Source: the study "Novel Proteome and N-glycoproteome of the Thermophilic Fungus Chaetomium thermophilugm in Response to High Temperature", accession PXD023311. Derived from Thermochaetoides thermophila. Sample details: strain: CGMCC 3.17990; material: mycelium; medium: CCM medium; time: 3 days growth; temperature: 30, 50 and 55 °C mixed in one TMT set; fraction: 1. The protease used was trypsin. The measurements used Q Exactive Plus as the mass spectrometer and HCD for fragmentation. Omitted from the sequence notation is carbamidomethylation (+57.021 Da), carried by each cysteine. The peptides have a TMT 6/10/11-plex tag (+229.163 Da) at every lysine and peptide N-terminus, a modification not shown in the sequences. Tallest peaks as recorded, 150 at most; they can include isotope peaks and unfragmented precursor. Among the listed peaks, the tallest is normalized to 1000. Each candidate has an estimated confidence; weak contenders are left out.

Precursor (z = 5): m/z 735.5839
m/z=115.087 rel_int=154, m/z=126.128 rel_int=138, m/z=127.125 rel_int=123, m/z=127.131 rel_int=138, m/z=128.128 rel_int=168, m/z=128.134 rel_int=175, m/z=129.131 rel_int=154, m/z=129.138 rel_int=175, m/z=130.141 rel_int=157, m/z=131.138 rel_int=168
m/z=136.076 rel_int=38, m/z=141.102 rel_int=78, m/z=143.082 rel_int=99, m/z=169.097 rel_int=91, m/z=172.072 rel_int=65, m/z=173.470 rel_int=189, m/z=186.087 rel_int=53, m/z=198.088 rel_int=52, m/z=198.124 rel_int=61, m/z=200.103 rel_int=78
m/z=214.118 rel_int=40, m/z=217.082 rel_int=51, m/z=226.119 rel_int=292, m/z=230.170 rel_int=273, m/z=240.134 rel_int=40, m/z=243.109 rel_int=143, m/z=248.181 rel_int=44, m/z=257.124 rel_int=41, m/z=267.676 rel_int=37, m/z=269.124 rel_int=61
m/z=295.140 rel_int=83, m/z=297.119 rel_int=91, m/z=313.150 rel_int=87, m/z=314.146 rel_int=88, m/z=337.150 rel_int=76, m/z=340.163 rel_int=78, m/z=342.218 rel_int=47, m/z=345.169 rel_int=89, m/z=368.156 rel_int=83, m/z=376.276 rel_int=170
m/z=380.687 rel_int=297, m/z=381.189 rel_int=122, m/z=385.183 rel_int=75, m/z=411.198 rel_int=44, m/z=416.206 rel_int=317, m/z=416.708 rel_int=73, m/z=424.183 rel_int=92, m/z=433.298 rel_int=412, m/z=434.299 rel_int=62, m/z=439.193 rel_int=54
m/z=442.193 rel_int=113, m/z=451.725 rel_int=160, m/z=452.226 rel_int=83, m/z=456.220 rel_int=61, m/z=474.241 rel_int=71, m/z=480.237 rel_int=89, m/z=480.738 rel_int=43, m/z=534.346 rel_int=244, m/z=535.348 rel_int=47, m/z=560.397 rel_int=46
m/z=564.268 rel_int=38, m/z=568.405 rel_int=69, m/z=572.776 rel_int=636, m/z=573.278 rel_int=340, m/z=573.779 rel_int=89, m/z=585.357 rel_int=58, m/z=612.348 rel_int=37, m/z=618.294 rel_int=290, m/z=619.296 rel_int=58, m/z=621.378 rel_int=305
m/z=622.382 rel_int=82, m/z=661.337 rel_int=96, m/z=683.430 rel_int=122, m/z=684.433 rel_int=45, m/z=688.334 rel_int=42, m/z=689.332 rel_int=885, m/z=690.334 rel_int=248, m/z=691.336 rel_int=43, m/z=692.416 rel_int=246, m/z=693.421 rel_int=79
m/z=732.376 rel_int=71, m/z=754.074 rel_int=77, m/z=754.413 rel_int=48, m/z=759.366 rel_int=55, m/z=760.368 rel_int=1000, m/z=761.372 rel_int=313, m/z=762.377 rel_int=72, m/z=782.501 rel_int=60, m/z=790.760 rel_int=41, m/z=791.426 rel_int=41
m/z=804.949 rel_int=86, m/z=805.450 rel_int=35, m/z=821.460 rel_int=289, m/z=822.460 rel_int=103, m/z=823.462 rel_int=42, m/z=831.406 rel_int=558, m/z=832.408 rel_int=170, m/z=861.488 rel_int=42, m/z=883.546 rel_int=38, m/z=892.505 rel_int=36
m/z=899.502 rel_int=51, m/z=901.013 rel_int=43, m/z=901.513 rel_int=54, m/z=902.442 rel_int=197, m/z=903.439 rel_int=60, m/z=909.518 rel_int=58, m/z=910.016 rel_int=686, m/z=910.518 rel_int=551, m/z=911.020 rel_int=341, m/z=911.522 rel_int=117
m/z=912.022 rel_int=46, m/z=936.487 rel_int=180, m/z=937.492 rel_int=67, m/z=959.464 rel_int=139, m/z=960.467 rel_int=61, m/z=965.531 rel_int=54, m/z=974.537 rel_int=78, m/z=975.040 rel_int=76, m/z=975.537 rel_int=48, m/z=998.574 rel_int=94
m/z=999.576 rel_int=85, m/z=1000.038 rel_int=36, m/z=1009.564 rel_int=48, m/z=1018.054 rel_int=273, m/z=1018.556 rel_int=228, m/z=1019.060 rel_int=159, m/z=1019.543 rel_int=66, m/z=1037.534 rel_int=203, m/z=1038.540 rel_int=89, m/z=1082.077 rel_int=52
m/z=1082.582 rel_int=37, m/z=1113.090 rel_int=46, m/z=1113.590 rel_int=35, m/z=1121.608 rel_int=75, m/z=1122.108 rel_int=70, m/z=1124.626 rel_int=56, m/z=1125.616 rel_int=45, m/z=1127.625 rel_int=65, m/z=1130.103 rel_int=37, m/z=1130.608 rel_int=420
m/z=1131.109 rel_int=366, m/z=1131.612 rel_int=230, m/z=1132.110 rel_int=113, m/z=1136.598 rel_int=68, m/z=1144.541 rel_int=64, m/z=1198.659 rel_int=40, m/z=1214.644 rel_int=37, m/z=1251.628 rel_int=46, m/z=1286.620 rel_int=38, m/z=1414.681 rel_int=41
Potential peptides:
1. EDSGAAAAGNAAAQPQSEPLKDVTN[+0.9840]EASTGK - 0.99
Mods: deamidation on N25
Formula: C145[13C]12H256N39[15N]3O58
Calculated monoisotopic mass: 3672.8687 Da
Share of listed intensity explained: 76%
Taxon: Chaetomium thermophilum
Stretches of unproven order: E1-D2, S3-G4, N10-A11
Interpreted peaks:
115.087  AA-CO internal
126.128  reporter
127.125  reporter
127.131  reporter
128.128  reporter
128.134  reporter
129.131  reporter
129.138  reporter
130.141  reporter
131.138  reporter
143.082  AA internal
172.072  GN internal
186.087  NA internal
198.124  QP-CO internal
200.103  AQ internal
214.118  AAA internal
217.082  SE internal
226.119  QP internal
230.170  intact tag
243.109  AGN internal
257.124  NAA internal
267.676  y3++
295.140  PQS-H2O internal
313.150  PQS internal
314.146  AAGN internal
376.276  y1+
433.298  y2+
434.299  y2+ iso1
442.193  PQSE internal
474.241  b2+
534.346  y3+
535.348  y3+ iso1
568.405  PLK internal
618.294  b4+
619.296  b4+ iso1
621.378  y4+
622.382  y4+ iso1
661.337  a5+
683.430  PLKD internal
684.433  PLKD internal iso1
689.332  b5+
690.334  b5+ iso1
691.336  b5+ iso2
692.416  y5+
693.421  y5+ iso1
732.376  a6+
754.074  y17+++
754.413  y17+++ iso1
760.368  b6+
761.372  b6+ iso1
762.377  b6+ iso2
782.501  PLKDV internal
804.949  y11++
805.450  y11++ iso1
821.460  y6+
822.460  y6+ iso1
823.462  y6+ iso2
831.406  b7+
832.408  b7+ iso1
861.488  y12++
883.546  PLKDVT internal
901.013  y13-H2O++
901.513  y13-H2O++ iso1
902.442  b8+
903.439  b8+ iso1
910.016  y13++
910.518  y13++ iso1
911.020  y13++ iso2
911.522  y13++ iso3
936.487  y7+
937.492  y7+ iso1
959.464  b9+
960.467  b9+ iso1
965.531  y14-H2O++
974.537  y14++
975.040  y14++ iso1
975.537  y14++ iso2
1018.054  y15++
1018.556  y15++ iso1
1019.060  y15++ iso2
1019.543  y27+++
1037.534  y8+
1038.540  y8+ iso1
1082.077  y16++
1082.582  y16++ iso1
1121.608  y17-H2O++
1122.108  y17-H2O++ iso1
1130.608  y17++
1131.109  y17++ iso1
1131.612  y17++ iso2
1132.110  y17++ iso3
1136.598  y9+
1144.541  b11+
1251.628  y10+
1286.620  b13+
1414.681  b14+